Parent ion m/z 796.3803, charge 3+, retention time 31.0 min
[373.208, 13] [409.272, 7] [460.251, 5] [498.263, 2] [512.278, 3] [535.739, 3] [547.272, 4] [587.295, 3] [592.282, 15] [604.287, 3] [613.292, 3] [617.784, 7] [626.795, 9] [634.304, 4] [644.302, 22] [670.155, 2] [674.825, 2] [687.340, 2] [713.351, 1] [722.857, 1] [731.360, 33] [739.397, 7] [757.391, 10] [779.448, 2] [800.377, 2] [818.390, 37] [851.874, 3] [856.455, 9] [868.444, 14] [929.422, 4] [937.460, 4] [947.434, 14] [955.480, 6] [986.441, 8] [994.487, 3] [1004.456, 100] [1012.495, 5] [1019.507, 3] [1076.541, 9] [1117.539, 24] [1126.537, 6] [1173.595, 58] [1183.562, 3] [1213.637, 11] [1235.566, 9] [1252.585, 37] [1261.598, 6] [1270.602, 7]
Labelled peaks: y3 = 373.208, y5 = 547.272, y6 = 634.304, y7 = 731.360, y8 = 818.390, y9 = 947.434, y10 = 1004.456, y11 = 1117.539, y13 = 1261.598, b7 = 739.397, b8 = 868.444, b9 = 955.480, b10 = 1012.495, b11 = 1126.537, b12 = 1183.562, b13 = 1270.602, y7-H2O = 713.351, y8-H2O = 800.377, y9-H2O = 929.422, y10-H2O = 986.441, b9-H2O = 937.460, b10-H2O = 994.487, b13-H2O = 1252.585
Possible sequences:
* IPVVSQDESGNGSLGESPSSSPEK, 0.99
Mods: none; Matched intensity: 63%

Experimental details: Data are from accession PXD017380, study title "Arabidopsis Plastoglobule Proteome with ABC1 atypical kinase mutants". The specimen is from Arabidopsis thaliana. The sample: strain: Col-0; time: 2.5 weeks growth; medium: soil, 16 hour photoperiod. Peptides were produced with trypsin as the protease. MS/MS acquired on Q Exactive.